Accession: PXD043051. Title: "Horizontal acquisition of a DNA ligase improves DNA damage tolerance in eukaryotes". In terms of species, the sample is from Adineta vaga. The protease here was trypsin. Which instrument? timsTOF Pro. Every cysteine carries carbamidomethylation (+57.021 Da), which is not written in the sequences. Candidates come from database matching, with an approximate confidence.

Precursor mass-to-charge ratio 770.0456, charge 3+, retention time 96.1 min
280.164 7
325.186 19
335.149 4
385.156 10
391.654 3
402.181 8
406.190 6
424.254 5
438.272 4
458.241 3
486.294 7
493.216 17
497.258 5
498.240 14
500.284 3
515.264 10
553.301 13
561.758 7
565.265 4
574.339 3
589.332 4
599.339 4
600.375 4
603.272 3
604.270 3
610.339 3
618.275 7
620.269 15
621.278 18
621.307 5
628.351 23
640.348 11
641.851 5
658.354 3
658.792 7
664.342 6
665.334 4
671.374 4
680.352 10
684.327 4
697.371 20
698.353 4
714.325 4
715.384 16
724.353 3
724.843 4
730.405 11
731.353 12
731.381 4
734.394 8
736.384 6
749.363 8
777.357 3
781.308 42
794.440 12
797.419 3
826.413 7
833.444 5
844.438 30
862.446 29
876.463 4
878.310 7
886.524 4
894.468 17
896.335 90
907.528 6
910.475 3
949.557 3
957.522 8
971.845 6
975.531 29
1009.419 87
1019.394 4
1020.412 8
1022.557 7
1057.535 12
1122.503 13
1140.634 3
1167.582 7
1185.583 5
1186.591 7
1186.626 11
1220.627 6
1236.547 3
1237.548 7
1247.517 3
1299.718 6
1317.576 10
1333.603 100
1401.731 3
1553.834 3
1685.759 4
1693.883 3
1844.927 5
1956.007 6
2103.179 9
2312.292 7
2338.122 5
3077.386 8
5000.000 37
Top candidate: QLCIISFLPNILDCQSACR - 99%
Modifications: only the fixed ones
Precursor mass error: -1.0 ppm
Neutral mass: 2307.115 Da
Order not fixed by the main ion series: Q1-C3, C18-R19
Matched peaks:
335.149 → y(2)
406.190 → y(3)
493.216 → y(4)
621.278 → y(5)
781.308 → y(6)
896.335 → y(7)
1009.419 → y(8)
1122.503 → y(9)
561.758 → y(9)++
1236.547 → y(10)
1333.603 → y(11)
402.181 → b(3)
515.264 → b(4)
628.351 → b(5)
715.384 → b(6)
862.446 → b(7)
975.531 → b(8)
1186.626 → b(10)
1299.718 → b(11)
603.272 → y(5)-H2O
878.310 → y(7)-H2O
658.792 → y(11)-NH3++
385.156 → b(3)-NH3
497.258 → b(4)-H2O
498.240 → b(4)-NH3
610.339 → b(5)-H2O
697.371 → b(6)-H2O
698.353 → b(6)-NH3
844.438 → b(7)-H2O
957.522 → b(8)-H2O
325.186 → internal-LPN
438.272 → internal-LPNI
553.301 → internal-PNILD
Likely interfering peptide: QPIENVLLDVQYYTNDIIR (3+, m/z 769.40): b(7) 794.440, y(7) 894.468, b(8) 907.528, b(9) 1022.557, y(8) 1057.535, y(9) 1185.583